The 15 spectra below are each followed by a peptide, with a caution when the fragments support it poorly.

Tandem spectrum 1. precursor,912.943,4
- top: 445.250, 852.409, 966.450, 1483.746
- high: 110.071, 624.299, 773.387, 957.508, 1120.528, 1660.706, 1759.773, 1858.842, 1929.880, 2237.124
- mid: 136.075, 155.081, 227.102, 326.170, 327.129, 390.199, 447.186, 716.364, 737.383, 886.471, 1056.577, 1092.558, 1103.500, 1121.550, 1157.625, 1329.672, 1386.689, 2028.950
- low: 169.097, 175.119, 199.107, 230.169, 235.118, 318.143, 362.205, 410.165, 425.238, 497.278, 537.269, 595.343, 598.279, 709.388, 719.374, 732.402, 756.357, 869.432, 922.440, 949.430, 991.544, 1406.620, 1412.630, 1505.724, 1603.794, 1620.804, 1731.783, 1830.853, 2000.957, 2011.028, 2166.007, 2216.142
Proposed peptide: [TMT6plex]-C[Carbamidomethyl]FSIDNPGYEPEVVAVHPGGDTVAIGGVDGNVR with a sodium ion in place of a proton (+21.982 Da) (unlocalised)
Est. probability: 90%
Protein's organism: Homo sapiens
Assignments: 966.450 b6 | 1483.746 y16 | 852.409 b5 | 445.250 y4 | 773.387 y8 | 1929.880 b15 | 957.508 y10 | 624.299 b3 | 1858.842 b14 | 2237.124 y23 | 1660.706 b12 | 110.071 imm. H | 1759.773 b13 | 1120.528 b8 | 886.471 y9 | 2028.950 b16 | 1157.625 y12 | 136.075 imm. Y | 1103.500 b8-NH3 | 227.102 int. EP | 737.383 b4 | 327.129 int. DNP | 1329.672 y14 | 1386.689 y15 | 390.199 b1 | 447.186 int. PGYE | 1056.577 y11 | 716.364 y7 | 155.081 int. PG | 949.430 b6-NH3 | 1830.853 a14 | 230.169 tag ion | 1412.630 b10 | 537.269 b2 | 175.119 y1 | 318.143 int. PGY | 2166.007 b17 | 199.107 int. EP-CO | 719.374 b4-H2O | 1731.783 a13 | 2000.957 a16 | 235.118 int. HP | 1620.804 y17 | 709.388 a4 | 756.357 y8-NH3 | 362.205 a1

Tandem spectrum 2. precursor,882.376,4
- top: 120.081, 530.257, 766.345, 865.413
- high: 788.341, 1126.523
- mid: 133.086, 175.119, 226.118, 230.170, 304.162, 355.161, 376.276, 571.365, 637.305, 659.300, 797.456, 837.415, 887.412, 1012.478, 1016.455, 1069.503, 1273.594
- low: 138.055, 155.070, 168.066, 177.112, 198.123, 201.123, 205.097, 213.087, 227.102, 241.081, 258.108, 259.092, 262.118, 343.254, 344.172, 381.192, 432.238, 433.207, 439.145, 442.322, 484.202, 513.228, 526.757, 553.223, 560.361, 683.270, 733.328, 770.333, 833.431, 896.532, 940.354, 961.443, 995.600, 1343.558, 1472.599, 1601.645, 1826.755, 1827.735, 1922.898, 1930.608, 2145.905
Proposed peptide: [TMT6plex]-YQDEVFGGFVTEPQEES[Phospho]EEEVEEPEER selected as M+1
Est. probability: 75%
Other contenders: [TMT6plex]-YQDEVFGGFVT[Phospho]EPQEESEEEVEEPEER selected as M+1, 10%
Protein's organism: Homo sapiens
Assignments (top candidate): 530.257 y4 | 120.081 imm. F | 788.341 y6 | 887.412 y7 | 659.300 y5 | 230.170 tag ion | 304.162 y2 | 355.161 int. EPQ | 175.119 y1 | 1016.455 y8 | 1472.599 y12-H3PO4 | 1601.645 y13-H3PO4 | 1826.755 y15-H3PO4 | 262.118 int. FGG | 484.202 int. EPQE | 770.333 y6-H2O | 433.207 y3 | 1343.558 y11-H3PO4 | 513.228 y4-NH3

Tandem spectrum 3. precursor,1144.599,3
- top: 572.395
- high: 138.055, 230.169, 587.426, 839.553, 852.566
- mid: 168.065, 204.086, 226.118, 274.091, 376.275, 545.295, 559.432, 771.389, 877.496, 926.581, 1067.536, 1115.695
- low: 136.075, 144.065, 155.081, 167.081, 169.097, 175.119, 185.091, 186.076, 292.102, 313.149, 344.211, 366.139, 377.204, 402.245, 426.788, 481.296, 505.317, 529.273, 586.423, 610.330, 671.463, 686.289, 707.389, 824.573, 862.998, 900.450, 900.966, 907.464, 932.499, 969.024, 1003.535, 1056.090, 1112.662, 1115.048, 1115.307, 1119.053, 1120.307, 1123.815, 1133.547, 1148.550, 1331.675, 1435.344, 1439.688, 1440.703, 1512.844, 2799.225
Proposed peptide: [TMT6plex]-K[TMT6plex]PPAPPS[Phospho]PVQSQS[Phospho]PSTNWSPAVPVK[TMT6plex] selected as M+1
Est. probability: 30%
Other contenders: [TMT6plex]-K[TMT6plex]PPAPPS[Phospho]PVQSQSPS[Phospho]TNWSPAVPVK[TMT6plex] selected as M+1, 25%; [TMT6plex]-K[TMT6plex]PPAPPSPVQSQS[Phospho]PS[Phospho]TNWSPAVPVK[TMT6plex] selected as M+1, 10%; [TMT6plex]-K[TMT6plex]PPAPPS[Phospho]PVQS[Phospho]QSPSTNWSPAVPVK[TMT6plex] selected as M+1, 5%
Assignments (top candidate): 572.395 y3 | 587.426 b1 | 852.566 b4 | 839.553 y6 | 230.169 tag ion | 376.275 y1 | 1115.695 b7-H3PO4 | 926.581 y7 | 559.432 a1 | 1003.535 b15-H3PO4++ | 671.463 y4 | 824.573 a4 | 426.788 b4++ | 169.097 int. PA | 686.289 int. PPS[Phospho]PVQ | 185.091 int. PS | 1331.675 b21-H3PO4++ | 167.081 int. PS-H2O | 1112.662 y8

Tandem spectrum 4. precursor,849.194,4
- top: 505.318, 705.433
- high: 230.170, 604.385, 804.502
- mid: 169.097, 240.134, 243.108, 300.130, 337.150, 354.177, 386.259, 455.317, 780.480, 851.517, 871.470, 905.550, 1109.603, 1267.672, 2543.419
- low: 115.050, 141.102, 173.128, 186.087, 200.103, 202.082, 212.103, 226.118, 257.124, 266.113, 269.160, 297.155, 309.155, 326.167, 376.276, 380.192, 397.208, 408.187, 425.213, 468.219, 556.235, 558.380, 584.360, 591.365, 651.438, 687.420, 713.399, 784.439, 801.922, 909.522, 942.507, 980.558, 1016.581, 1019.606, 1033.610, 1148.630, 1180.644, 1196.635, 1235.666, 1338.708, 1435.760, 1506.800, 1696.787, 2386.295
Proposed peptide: [TMT6plex]-DTK[TMT6plex]IFY[Phospho]SITGPGADSPPEGVFAVEK[TMT6plex] selected as M+1
Est. probability: 40%
Assignments: 505.318 y2 | 604.385 y3 | 230.170 tag ion | 376.276 y1 | 1506.800 b8

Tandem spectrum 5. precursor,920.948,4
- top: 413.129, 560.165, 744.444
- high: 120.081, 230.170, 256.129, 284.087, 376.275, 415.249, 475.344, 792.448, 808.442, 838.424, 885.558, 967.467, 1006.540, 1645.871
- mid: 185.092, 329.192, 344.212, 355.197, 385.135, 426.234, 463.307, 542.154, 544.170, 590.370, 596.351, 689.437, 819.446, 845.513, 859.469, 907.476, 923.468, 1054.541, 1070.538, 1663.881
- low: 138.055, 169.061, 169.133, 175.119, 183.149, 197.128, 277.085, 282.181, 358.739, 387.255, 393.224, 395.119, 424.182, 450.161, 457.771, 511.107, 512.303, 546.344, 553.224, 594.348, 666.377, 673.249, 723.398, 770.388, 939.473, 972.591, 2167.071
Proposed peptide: [TMT6plex]-NAPPGGDEPLAETES[Phospho]ESEAELAGFSPVVDVK[TMT6plex] selected as M+1
Est. probability: 30%
Other contenders: [TMT6plex]-NAPPGGDEPLAETESES[Phospho]EAELAGFSPVVDVK[TMT6plex] selected as M+1, 30%; [TMT6plex]-NAPPGGDEPLAET[Phospho]ESESEAELAGFSPVVDVK[TMT6plex] selected as M+1, 20%; [TMT6plex]-NAPPGGDEPLAETESESEAELAGFS[Phospho]PVVDVK[TMT6plex] selected as M+1, 5%
Protein's organism: Homo sapiens
Assignments (top candidate): 967.467 b8 | 415.249 b2 | 475.344 y2 | 120.081 imm. F | 230.170 tag ion | 376.275 y1 | 885.558 y6 | 838.424 b7 | 590.370 y3 | 689.437 y4 | 344.212 b1 | 939.473 a8 | 972.591 y7 | 553.224 int. PPGGDE | 387.255 a2 | 512.303 b3 | 723.398 b6 | 282.181 int. PLA | 666.377 b5 | 424.182 int. PPGGD

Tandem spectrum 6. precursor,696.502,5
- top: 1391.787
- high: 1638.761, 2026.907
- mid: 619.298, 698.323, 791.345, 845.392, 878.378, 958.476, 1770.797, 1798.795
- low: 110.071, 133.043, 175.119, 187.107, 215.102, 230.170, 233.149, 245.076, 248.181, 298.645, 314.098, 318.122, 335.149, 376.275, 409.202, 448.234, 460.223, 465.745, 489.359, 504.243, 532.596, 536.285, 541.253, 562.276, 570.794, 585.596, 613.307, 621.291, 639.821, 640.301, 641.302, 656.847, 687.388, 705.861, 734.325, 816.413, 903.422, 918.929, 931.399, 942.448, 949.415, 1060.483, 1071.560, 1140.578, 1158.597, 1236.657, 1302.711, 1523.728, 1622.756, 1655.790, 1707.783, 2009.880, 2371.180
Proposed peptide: [TMT6plex]-C[Carbamidomethyl]NHGFILSHNNDC[Carbamidomethyl]IDVDEC[Carbamidomethyl]ASGN[Deamidated]GNLC[Carbamidomethyl]R
Est. probability: 99%
Modifications: a TMT 6/10/11-plex tag on the N-terminus, carbamidomethylation on C1, carbamidomethylation on C13, carbamidomethylation on C19, deamidation on N23 and carbamidomethylation on C27
Calculated monoisotopic mass: 3477.4757 Da
Protein's organism: Homo sapiens
Assignments: 2026.907 b15 | 1638.761 b12 | 1798.795 b13 | 878.378 y8 | 619.298 y5 | 1770.797 a13 | 791.345 y7 | 958.476 b6 | 845.392 b5 | 698.323 b4 | 641.302 b3 | 613.307 a3 | 949.415 y9 | 230.170 tag ion | 1523.728 b11 | 133.043 imm. C(cam) | 175.119 y1 | 110.071 imm. H | 734.325 y6 | 1071.560 b7 | 504.243 b2 | 448.234 y3 | 187.107 int. DV-CO | 2009.880 b15-NH3 | 335.149 y2 | 245.076 int. DE | 562.276 y4 | 215.102 int. DV | 931.399 y9-H2O | 1158.597 b8 | 1140.578 b8-H2O | 570.794 b8-H2O++ | 318.122 y2-NH3 | 536.285 b7++ | 639.821 b9-NH3++

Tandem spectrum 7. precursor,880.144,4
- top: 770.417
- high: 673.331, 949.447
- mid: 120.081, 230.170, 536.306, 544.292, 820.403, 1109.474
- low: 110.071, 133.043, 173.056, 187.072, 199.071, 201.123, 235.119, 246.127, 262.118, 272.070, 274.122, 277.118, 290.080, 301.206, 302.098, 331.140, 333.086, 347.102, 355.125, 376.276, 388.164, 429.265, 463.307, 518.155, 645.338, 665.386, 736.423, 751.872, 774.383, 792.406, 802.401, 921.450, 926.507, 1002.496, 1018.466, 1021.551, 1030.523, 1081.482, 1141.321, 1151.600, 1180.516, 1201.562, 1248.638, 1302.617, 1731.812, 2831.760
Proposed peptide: [TMT6plex]-AQDEFEC[Carbamidomethyl]AN[Deamidated]GEC[Carbamidomethyl]INFSLTC[Carbamidomethyl]DGVPHC[Carbamidomethyl]K[TMT6plex]
Est. probability: 55%
Other contenders: [TMT6plex]-AQDEFEC[Carbamidomethyl]ANGEC[Carbamidomethyl]INFSLTC[Carbamidomethyl]DGVPHC[Carbamidomethyl]K[TMT6plex] selected as M+1, 20%; [TMT6plex]-AQDEFEC[Carbamidomethyl]ANGEC[Carbamidomethyl]IN[Deamidated]FSLTC[Carbamidomethyl]DGVPHC[Carbamidomethyl]K[TMT6plex], 15%
Protein's organism: Homo sapiens
Assignments (top candidate): 770.417 y4 | 673.331 b4 | 949.447 b6 | 820.403 b5 | 536.306 y2 | 544.292 b3 | 1109.474 b7 | 120.081 imm. F | 230.170 tag ion | 1180.516 b8 | 376.276 y1 | 133.043 imm. C(cam) | 926.507 y6 | 792.406 a5 | 110.071 imm. H | 429.265 b2 | 645.338 a4 | 302.098 int. N[Deamidated]GE | 921.450 a6 | 751.872 y11++ | 235.119 int. PH | 1081.482 a7 | 301.206 b1 | 802.401 b5-H2O | 1302.617 y9 | 274.122 int. C[Carbamidomethyl]I | 262.118 int. NF | 333.086 int. C[Carbamidomethyl]DG | 277.118 int. EF | 347.102 int. C[Carbamidomethyl]AN[Deamidated] | 246.127 int. C[Carbamidomethyl]I-CO | 173.056 int. N[Deamidated]G | 388.164 int. C[Carbamidomethyl]IN | 290.080 int. EC[Carbamidomethyl] | 1201.562 y8 | 187.072 int. AN[Deamidated] | 272.070 int. EC[Carbamidomethyl]-H2O | 201.123 int. SL

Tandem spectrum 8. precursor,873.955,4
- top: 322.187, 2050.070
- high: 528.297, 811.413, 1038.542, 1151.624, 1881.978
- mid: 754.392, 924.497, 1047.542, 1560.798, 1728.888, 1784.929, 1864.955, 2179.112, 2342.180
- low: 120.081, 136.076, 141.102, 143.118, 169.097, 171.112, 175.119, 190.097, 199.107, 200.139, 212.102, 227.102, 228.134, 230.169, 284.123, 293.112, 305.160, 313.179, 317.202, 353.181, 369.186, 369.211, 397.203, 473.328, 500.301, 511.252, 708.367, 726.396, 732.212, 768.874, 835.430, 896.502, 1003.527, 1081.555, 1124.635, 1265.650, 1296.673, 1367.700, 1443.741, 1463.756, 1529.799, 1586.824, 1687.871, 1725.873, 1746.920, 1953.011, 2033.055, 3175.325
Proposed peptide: [TMT6plex]-SPNPEGINIYEPAPPTGPTQRPLETLGN[Deamidated]FR
Est. probability: 99%
Modifications: a TMT 6/10/11-plex tag on the N-terminus and deamidation on N28
Calculated monoisotopic mass: 3491.7888 Da
Protein's organism: Homo sapiens
Assignments: 2050.070 y19 | 322.187 y2 | 811.413 b6 | 1881.978 y17 | 528.297 b3 | 1038.542 b8 | 1151.624 b9 | 2342.180 y21 | 754.392 b5 | 1784.929 y16 | 924.497 b7 | 1864.955 y17-NH3 | 2179.112 y20 | 1047.542 y9 | 136.076 imm. Y | 1586.824 y14 | 896.502 a7 | 228.134 int. IN | 284.123 int. PEG | 1687.871 y15 | 726.396 a5 | 1081.555 y20-NH3++ | 1953.011 y18 | 293.112 int. YE | 169.097 int. PA | 317.202 b1 | 200.139 int. IN-CO | 175.119 y1 | 199.107 int. PT | 143.118 int. GI-CO | 230.169 tag ion | 500.301 a3 | 2033.055 y19-NH3 | 1443.741 b11 | 511.252 int. PEGIN | 171.112 int. GI | 227.102 int. PE | 141.102 int. PA-CO | 120.081 imm. F | 305.160 y2-NH3 | 708.367 y6 | 1529.799 y13 | 835.430 y15-H2O++ | 353.181 int. PPTG | 212.102 int. PN | 1296.673 b10-H2O

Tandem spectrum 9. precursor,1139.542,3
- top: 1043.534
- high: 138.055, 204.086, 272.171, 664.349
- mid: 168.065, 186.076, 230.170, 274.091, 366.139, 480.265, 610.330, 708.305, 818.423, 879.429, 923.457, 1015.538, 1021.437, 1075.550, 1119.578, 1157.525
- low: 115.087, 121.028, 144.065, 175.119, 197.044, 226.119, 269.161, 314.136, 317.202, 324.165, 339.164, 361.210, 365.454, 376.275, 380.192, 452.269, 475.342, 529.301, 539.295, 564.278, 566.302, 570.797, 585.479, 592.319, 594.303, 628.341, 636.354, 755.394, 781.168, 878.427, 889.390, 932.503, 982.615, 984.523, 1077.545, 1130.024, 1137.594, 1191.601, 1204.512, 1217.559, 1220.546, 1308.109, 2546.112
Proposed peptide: [TMT6plex]-SYPSPGPQPPGPSWTATFDPVPTDAPTS[Phospho]PR
Est. probability: 80%
Other contenders: [TMT6plex]-SYPSPGPQPPGPSWTATFDPVPTDAPT[Phospho]SPR, 10%
Protein's organism: Homo sapiens
Assignments (top candidate): 1043.534 b8 | 664.349 b4 | 272.171 y2 | 480.265 b2 | 1119.578 y11-H3PO4 | 923.457 y9-H3PO4 | 1015.538 a8 | 818.423 b6 | 230.170 tag ion | 708.305 y6 | 1021.437 y9 | 610.330 y6-H3PO4 | 636.354 a4 | 317.202 b1 | 1217.559 y11 | 175.119 y1 | 380.192 int. PGPQ | 539.295 y5-H3PO4 | 452.269 a2 | 339.164 int. PSPG | 564.278 int. PSPGPQ | 314.136 int. PTD | 226.119 int. PQ

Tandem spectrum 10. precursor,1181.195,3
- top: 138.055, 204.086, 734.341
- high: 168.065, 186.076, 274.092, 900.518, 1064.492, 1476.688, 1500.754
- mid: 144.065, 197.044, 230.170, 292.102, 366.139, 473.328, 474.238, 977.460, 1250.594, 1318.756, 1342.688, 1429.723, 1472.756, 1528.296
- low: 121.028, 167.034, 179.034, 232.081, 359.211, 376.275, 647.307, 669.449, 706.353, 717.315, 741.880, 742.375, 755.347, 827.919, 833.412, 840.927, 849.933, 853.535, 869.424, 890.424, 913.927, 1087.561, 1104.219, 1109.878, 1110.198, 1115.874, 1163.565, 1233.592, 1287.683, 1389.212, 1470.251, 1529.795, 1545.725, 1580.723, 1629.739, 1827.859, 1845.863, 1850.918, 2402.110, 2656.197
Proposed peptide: [TMT6plex]-EDK[TMT6plex]S[Phospho]PSEESAPTTS[Phospho]PESVSGSVPSSGSSGR selected as M+1
Est. probability: 85%
Other contenders: [TMT6plex]-EDK[TMT6plex]SPS[Phospho]EESAPTTS[Phospho]PESVSGSVPSSGSSGR selected as M+1, 5%
Modifications: a TMT 6/10/11-plex tag on the N-terminus, a TMT 6/10/11-plex tag on K3, phosphorylation on S4 and phosphorylation on S14
Calculated monoisotopic mass: 3539.5595 Da
Protein's organism: Homo sapiens
Assignments (top candidate): 734.341 y8 | 900.518 b4-H3PO4 | 1476.688 y16 | 1064.492 y12 | 1500.754 b10-H3PO4 | 1429.723 b9-H3PO4 | 1342.688 b8-H3PO4 | 977.460 y11 | 1250.594 y14 | 474.238 b2 | 230.170 tag ion | 1580.723 b10-H2O | 755.347 b9-H2O++ | 717.315 y8-NH3 | 359.211 b1 | 1163.565 y13 | 647.307 b7-H2O++ | 849.933 b12-H3PO4++ | 833.412 y9

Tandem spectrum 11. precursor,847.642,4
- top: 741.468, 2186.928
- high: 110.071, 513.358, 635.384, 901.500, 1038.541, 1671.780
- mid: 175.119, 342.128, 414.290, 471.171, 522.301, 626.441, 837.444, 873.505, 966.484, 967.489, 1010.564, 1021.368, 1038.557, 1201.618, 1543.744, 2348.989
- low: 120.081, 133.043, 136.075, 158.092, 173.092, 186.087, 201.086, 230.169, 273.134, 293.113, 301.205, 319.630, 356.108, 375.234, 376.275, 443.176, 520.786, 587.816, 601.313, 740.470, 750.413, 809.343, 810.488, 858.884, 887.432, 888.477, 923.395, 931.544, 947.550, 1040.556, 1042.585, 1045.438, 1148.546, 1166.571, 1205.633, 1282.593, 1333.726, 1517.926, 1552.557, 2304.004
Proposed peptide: [TMT6plex]-ALVLDC[Carbamidomethyl]HYPEDEVGQEDEAESDIFSIR and a sodium ion in place of a proton (+21.982 Da), position not fixed by the fragments
Est. probability: 90%
Protein's organism: Homo sapiens
Assignments: 2186.928 y19 | 741.468 b5 | 901.500 b6 | 110.071 imm. H | 1671.780 b12 | 635.384 y5 | 513.358 b3 | 837.444 y7 | 873.505 a6 | 1010.564 a7 | 1201.618 b8 | 175.119 y1 | 471.171 int. PEDE | 1038.557 b7 | 626.441 b4 | 414.290 b2 | 522.301 y4 | 342.128 int. PED | 966.484 y8 | 601.313 b8++ | 136.075 imm. Y | 230.169 tag ion | 186.087 int. GQ | 133.043 imm. C(cam) | 1166.571 y10 | 1148.546 y10-H2O | 201.086 int. EA | 120.081 imm. F | 750.413 y6 | 1045.438 y18++ | 158.092 y1-NH3 | 375.234 y3 | 301.205 b1 | 858.884 y15++ | 173.092 int. EA-CO | 809.343 y14++

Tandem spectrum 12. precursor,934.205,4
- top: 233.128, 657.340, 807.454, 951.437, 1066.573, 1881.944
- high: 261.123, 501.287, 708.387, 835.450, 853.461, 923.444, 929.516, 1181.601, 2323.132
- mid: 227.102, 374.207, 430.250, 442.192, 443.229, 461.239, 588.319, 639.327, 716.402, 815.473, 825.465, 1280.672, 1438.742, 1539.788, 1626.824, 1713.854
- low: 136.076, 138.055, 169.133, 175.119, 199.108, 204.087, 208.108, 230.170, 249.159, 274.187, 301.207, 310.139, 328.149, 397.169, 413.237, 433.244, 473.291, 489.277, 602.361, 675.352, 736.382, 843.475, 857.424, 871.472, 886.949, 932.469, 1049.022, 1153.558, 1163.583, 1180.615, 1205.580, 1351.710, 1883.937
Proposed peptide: [TMT6plex]-AEASSPVPYLSPETNPAS[Phospho]STSAVN[Deamidated]HNVNLTNVR
Est. probability: 90%
Modifications: a TMT 6/10/11-plex tag on the N-terminus, phosphorylation on S18 and deamidation on N24
Calculated monoisotopic mass: 3732.7835 Da
Protein's organism: Homo sapiens
Assignments: 657.340 b5-H2O | 1066.573 y9 | 233.128 int. PY-CO | 1181.601 y10 | 261.123 int. PY | 853.461 b7-H2O | 929.516 y8 | 501.287 b3 | 716.402 y6 | 430.250 b2 | 374.207 int. PYL | 1438.742 y13 | 461.239 int. PYLS | 1626.824 y15 | 1280.672 y11 | 815.473 y7 | 588.319 b4 | 442.192 int. PETN | 227.102 int. PE | 1539.788 y14 | 932.469 y18-H3PO4++ | 871.472 b7 | 136.076 imm. Y | 230.170 tag ion | 175.119 y1 | 1351.710 y12 | 199.108 int. PE-CO | 602.361 y5 | 310.139 int. PET-H2O | 301.207 b1 | 274.187 y2 | 328.149 int. PET | 1163.583 y10-H2O | 489.277 y4 | 473.291 a3 | 843.475 a7 | 675.352 b5

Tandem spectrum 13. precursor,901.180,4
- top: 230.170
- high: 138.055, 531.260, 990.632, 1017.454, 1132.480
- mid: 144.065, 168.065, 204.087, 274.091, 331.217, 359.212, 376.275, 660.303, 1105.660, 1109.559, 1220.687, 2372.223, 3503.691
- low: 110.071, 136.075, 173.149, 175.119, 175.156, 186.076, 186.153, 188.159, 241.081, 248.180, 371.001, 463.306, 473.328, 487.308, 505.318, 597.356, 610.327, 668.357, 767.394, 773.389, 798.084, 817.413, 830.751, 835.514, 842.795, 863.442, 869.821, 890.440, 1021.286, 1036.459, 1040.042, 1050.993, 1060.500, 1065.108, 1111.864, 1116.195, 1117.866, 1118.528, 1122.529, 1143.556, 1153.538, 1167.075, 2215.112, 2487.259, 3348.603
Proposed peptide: [TMT6plex]-EGDELEDNGK[TMT6plex]NFYES[Phospho]DDDQK[TMT6plex]EK[TMT6plex] selected as M+1
Est. probability: 90%
Other contenders: [TMT6plex]-EGDELEDN[Deamidated]GK[TMT6plex]NFY[Phospho]ESDDDQK[TMT6plex]EK[TMT6plex], 5%
Modifications: a TMT 6/10/11-plex tag on the N-terminus, a TMT 6/10/11-plex tag on K10, phosphorylation on S15, a TMT 6/10/11-plex tag on K20 and a TMT 6/10/11-plex tag on K22
Calculated monoisotopic mass: 3599.6964 Da
Protein's organism: Homo sapiens
Assignments (top candidate): 230.170 tag ion | 1017.454 b7 | 990.632 y4 | 531.260 b3 | 660.303 b4 | 2372.223 y14-H3PO4 | 376.275 y1 | 1220.687 y6 | 331.217 a1 | 359.212 b1 | 1105.660 y5 | 505.318 y2 | 773.389 b5 | 136.075 imm. Y | 487.308 y2-H2O | 767.394 y9-H3PO4++ | 668.357 y7++

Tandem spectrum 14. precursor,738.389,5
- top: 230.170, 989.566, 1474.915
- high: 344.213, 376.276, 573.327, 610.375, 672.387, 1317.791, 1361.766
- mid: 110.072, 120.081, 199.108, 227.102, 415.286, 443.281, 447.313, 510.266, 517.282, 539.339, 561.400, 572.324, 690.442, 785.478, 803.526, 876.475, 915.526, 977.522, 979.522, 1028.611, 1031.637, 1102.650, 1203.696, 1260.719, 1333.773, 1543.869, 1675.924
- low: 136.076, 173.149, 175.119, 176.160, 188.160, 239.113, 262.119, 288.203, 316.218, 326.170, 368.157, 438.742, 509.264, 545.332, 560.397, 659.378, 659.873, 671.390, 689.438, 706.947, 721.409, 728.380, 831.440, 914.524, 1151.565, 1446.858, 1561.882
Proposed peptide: [TMT6plex]-ATDK[TMT6plex]DITGTLSNPEVFNYGVETHEAYK[TMT6plex] selected as M+1
Est. probability: 95%
Modifications: a TMT 6/10/11-plex tag on the N-terminus, a TMT 6/10/11-plex tag on K4 and a TMT 6/10/11-plex tag on K27
Calculated monoisotopic mass: 3685.9084 Da
Protein's organism: Homo sapiens
Assignments: 989.566 b5 | 230.170 tag ion | 672.387 b9-H2O++ | 376.276 y1 | 1361.766 b9 | 610.375 y3 | 1260.719 b8 | 1675.924 b12 | 1543.869 b11-H2O | 539.339 y2 | 1102.650 b6 | 1333.773 a9 | 227.102 int. PE | 120.081 imm. F | 517.282 b3 | 876.475 y5 | 110.072 imm. H | 199.108 int. PE-CO | 1203.696 b7 | 977.522 y6 | 1561.882 b11 | 136.076 imm. Y | 262.119 int. FN | 239.113 int. TH | 326.170 int. PEV | 438.742 y5++ | 721.409 y4-H2O | 368.157 int. ETH

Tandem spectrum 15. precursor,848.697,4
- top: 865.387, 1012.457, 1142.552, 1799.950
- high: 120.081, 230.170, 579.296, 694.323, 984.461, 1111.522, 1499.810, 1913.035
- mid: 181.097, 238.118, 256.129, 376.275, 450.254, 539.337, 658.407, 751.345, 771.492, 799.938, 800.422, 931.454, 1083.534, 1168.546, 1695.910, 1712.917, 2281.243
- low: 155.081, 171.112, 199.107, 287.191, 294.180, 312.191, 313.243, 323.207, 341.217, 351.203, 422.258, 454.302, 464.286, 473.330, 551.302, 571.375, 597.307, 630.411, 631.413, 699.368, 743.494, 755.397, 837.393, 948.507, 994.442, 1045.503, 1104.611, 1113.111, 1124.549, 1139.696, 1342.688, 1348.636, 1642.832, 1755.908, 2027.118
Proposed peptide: [TMT6plex]-GYEN[Deamidated]GNFVGPTIISNVK[TMT6plex]PNMTC[Carbamidomethyl]YK[TMT6plex]
Est. probability: 99%
Modifications: a TMT 6/10/11-plex tag on the N-terminus, deamidation on N4, a TMT 6/10/11-plex tag on K17, carbamidomethylation on C22 and a TMT 6/10/11-plex tag on K24
Calculated monoisotopic mass: 3390.7561 Da
Protein's organism: Homo sapiens
Assignments: 865.387 b6 | 1012.457 b7 | 1142.552 y7 | 1799.950 y11 | 694.323 b4 | 1111.522 b8 | 1913.035 y12 | 230.170 tag ion | 984.461 a7 | 1499.810 y8 | 120.081 imm. F | 579.296 b3 | 1168.546 b9 | 238.118 int. GPT-H2O | 800.422 y4 | 1712.917 y10 | 2281.243 y16 | 658.407 int. SNVK[TMT6plex] | 751.345 b5 | 1083.534 a8 | 539.337 y2 | 376.275 y1 | 256.129 int. GPT | 181.097 int. PT-H2O | 931.454 y5 | 450.254 b2 | 799.938 y9++ | 837.393 a6 | 699.368 y3 | 199.107 int. PT | 294.180 int. PTI-H2O | 551.302 a3 | 287.191 b1 | 171.112 int. PT-CO | 571.375 int. NVK[TMT6plex] | 312.191 int. PTI | 1045.503 y6 | 155.081 int. GP | 1124.549 y7-H2O | 1348.636 b11-H2O | 994.442 b7-H2O | 948.507 y12-NH3++ | 422.258 a2

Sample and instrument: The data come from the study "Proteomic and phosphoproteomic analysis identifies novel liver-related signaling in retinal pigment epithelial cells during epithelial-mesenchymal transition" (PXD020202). The sample was taken from Homo sapiens. Protease used: trypsin. MS instrument: Q Exactive. Peaks come from MaxQuant's processed lists, in which most multiply charged fragments are given as 1+.